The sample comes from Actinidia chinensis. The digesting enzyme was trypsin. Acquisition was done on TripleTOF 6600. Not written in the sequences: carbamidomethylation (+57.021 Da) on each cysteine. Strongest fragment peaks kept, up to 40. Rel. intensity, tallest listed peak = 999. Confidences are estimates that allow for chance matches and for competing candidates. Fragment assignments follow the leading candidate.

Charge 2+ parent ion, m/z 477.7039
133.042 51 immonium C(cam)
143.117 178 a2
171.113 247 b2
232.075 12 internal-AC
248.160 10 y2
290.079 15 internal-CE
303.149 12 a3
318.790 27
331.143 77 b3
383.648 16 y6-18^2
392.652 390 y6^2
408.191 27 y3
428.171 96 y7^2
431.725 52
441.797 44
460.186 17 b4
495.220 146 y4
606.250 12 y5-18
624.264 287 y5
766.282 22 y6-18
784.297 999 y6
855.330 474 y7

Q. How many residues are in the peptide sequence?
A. The peptide has 8 residues.

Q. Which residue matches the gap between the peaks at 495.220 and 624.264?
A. Observed 129.044, residue mass 129.043, matched to glutamate (E).

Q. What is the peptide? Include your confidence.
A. VACESCTK - near certain